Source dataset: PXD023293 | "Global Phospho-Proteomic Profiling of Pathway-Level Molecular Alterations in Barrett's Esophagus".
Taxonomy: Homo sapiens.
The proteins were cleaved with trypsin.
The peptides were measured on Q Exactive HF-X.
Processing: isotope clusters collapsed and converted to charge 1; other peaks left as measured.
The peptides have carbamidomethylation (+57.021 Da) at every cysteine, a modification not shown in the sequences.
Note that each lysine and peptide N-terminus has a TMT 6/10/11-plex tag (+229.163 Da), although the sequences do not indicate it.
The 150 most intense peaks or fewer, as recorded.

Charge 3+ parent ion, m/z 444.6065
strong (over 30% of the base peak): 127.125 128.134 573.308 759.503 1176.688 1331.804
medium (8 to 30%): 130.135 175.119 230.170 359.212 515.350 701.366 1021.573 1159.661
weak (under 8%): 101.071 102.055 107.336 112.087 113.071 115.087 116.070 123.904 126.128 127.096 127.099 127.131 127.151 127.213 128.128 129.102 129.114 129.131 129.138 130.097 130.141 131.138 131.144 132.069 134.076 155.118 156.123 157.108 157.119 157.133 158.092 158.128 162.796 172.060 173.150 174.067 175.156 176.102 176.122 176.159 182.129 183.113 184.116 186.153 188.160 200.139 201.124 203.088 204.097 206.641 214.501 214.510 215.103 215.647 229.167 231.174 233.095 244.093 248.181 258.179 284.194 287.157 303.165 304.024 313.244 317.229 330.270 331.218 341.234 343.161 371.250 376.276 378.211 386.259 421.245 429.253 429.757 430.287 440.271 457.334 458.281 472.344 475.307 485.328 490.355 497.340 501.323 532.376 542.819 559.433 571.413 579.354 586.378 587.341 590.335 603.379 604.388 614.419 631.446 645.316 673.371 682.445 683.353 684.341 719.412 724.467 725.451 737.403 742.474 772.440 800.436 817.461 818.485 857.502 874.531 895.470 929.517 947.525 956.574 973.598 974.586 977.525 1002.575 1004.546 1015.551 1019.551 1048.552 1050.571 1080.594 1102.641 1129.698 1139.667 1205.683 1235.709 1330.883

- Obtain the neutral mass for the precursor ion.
  It comes to 1330.798 Da, via (m/z − 1.00728) × 3.

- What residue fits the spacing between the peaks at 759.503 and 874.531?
  Gap of 115.028 observed, consistent with residue mass 115.027 for aspartate (D).

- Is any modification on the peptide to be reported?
  No modifications to list.

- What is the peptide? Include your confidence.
  1. EVDQVKR | secure, 99%

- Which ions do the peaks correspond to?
  101.071  Imm-Q
102.055  Imm-E
112.087  Imm-R-NH3
126.128  tag reporter
127.125  tag reporter
127.131  tag reporter
128.128  tag reporter
128.134  tag reporter
129.114  Imm-R
129.131  tag reporter
129.138  tag reporter
130.135  tag reporter
130.141  tag reporter
131.138  tag reporter
131.144  tag reporter
157.108  y1-H2O
158.092  y1-NH3
175.119  y1
176.122  y1 iso1
230.170  cleaved tag
231.174  cleaved tag iso1
258.179  y2-NH3 2+
331.218  a1
343.161  VDQ internal
359.212  b1
429.253  y5-NH3 2+
429.757  y5-NH3 2+ iso1
430.287  a2
440.271  b2-H2O
458.281  b2
515.350  y2-NH3
532.376  y2
573.308  b3
579.354  b6 2+
614.419  y3-NH3
631.446  y3
673.371  a4
683.353  b4-H2O
684.341  b4-NH3
701.366  b4
742.474  y4-NH3
759.503  y4
772.440  a5
800.436  b5
857.502  y5-NH3
874.531  y5
956.574  y6-NH3
973.598  y6
1331.804  precursor

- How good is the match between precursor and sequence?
  We calculate m/z 444.6064, so the error is +0.2 ppm.

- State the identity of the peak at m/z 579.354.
  The peak at m/z 579.354 is b6 2+: the first 6 residues (EVDQVK), charge 2+.